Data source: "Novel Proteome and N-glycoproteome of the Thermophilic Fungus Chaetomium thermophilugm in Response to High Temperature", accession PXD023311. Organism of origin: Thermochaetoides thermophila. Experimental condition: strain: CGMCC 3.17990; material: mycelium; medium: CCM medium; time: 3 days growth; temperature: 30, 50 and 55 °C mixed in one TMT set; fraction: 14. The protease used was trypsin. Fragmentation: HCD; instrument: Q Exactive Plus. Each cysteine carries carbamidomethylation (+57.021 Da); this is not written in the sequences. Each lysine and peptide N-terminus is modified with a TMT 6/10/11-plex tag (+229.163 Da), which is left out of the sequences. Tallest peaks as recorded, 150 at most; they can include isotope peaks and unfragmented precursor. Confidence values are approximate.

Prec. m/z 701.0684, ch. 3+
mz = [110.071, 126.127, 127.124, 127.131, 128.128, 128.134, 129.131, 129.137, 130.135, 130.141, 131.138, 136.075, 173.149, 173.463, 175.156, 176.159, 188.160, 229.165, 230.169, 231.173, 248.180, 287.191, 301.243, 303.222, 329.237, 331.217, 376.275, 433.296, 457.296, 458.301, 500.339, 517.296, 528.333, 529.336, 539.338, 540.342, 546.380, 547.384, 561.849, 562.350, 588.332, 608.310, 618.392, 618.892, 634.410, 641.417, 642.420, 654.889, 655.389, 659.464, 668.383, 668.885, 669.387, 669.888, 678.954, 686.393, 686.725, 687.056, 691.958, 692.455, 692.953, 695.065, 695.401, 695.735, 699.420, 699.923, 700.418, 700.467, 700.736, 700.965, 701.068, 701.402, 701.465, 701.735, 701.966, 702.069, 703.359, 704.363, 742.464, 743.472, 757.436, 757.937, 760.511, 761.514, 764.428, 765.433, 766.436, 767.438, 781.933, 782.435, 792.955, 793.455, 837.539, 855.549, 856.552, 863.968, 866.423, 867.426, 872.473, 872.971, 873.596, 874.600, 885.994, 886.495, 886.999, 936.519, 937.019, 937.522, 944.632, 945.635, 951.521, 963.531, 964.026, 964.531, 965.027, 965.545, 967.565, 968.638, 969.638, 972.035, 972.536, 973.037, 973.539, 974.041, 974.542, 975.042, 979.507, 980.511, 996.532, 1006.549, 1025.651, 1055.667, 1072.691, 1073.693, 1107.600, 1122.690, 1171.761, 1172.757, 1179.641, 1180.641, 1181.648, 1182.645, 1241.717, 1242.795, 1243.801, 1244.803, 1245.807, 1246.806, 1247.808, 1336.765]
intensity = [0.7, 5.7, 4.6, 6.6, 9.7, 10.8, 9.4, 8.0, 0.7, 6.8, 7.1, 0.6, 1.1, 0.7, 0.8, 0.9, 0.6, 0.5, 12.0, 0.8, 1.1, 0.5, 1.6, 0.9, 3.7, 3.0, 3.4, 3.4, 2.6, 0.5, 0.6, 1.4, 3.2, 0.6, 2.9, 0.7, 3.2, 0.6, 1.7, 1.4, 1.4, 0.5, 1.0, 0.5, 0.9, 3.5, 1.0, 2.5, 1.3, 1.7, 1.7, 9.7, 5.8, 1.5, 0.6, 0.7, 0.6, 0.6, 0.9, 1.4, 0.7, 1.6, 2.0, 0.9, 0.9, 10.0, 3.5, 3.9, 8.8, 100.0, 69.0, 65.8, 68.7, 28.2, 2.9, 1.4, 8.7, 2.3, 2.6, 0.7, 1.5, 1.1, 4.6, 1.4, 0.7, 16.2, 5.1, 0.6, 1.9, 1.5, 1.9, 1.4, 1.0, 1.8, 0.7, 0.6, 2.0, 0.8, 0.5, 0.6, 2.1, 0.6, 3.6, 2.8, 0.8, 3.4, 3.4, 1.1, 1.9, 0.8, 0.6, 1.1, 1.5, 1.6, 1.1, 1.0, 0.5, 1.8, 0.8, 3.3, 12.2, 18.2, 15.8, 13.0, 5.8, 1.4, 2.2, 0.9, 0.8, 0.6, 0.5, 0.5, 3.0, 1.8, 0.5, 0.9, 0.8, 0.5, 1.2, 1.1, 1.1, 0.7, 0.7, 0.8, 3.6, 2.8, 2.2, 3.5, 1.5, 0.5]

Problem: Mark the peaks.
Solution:
376.275,y1
539.338,y2
668.383,y3
765.433,y4
1122.690,y5
561.849,y5²⁺
618.392,y6²⁺
757.436,y8²⁺
792.955,y9²⁺
885.994,y10²⁺
331.217,b1
517.296,b2
588.332,b3
703.359,b4
866.423,b5
979.507,b6
1336.765,b7
668.885,b7²⁺
781.933,b9²⁺
303.222,a1
695.065,parent-H2O³⁺
701.068,parent³⁺
634.410,int. YLK
136.075,imm Y
230.169,cleaved tag
126.127,tag reporter
127.124,tag reporter
127.131,tag reporter
128.128,tag reporter
128.134,tag reporter
129.131,tag reporter
129.137,tag reporter
130.135,tag reporter
130.141,tag reporter
131.138,tag reporter
231.173,cleaved tag isotope
540.342,y2 isotope
562.350,y5²⁺ isotope
618.892,y6²⁺ isotope
669.387,b7²⁺ isotope
669.888,b7²⁺ 2nd isotope
695.401,parent-H2O³⁺ isotope
695.735,parent-H2O³⁺ 2nd isotope
701.402,parent³⁺ isotope
701.735,parent³⁺ 2nd isotope
702.069,parent³⁺ 3rd isotope
704.363,b4 isotope
757.937,y8²⁺ isotope
766.436,y4 isotope
767.438,y4 2nd isotope
782.435,b9²⁺ isotope
793.455,y9²⁺ isotope
867.426,b5 isotope
886.495,y10²⁺ isotope
886.999,y10²⁺ 2nd isotope
980.511,b6 isotope

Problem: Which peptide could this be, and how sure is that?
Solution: TWADYLKPEYK
Reliability: 0.99
Other candidates: n/a
Probable second peptide in the scan: VQAITILGK, charge 2, m/z 700.97; its peaks: y2 433.296, b2 457.296, b3 528.333, y3 546.380, b4 641.417, y4 659.464, b5 742.464, y5 760.511, b6 855.549, y6 873.596, y7 944.632, b7 968.638, b8 1025.651, y8 1072.691